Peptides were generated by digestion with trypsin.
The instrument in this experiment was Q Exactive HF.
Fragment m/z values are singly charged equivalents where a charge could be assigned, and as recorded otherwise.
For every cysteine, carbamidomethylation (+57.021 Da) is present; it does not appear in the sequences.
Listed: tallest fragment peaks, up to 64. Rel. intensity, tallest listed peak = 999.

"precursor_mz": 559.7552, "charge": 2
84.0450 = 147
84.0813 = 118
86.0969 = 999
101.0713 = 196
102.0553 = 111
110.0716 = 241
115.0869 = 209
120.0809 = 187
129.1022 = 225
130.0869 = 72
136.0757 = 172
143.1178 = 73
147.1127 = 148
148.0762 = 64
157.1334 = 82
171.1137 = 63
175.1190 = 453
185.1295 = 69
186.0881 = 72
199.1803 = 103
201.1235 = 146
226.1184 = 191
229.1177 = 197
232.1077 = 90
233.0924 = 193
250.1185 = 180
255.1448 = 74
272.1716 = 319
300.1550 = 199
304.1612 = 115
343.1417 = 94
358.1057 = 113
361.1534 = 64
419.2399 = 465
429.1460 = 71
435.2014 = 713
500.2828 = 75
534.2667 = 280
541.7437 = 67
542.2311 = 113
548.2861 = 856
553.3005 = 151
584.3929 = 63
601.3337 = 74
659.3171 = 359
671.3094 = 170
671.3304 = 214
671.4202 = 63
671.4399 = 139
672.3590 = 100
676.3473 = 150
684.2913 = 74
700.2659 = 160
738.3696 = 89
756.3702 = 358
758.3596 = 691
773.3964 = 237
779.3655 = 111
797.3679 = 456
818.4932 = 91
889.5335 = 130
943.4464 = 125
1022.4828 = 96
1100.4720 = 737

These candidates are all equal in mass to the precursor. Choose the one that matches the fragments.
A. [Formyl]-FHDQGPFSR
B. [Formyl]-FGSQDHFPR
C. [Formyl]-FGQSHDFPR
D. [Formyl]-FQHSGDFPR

[Formyl]-FGQSHDFPR, listed as C. Count the b and y ions that match: 2 for A, 7 for B, 10 for C and 6 for D.

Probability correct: 0.85
Fragment assignments: 84.0450 [imm Q-NH3], 101.0713 [imm Q], 110.0716 [imm H], 120.0809 [imm F], 148.0762 [a1], 175.1190 [y1], 233.0924 [b2], 255.1448 [y2-NH3], 272.1716 [y2], 343.1417 [b3-H2O], 361.1534 [b3], 419.2399 [y3], 435.2014 [y7-NH3 2+], 534.2667 [y4], 671.3304 [y5], 700.2659 [b6], 758.3596 [y6], 943.4464 [y8]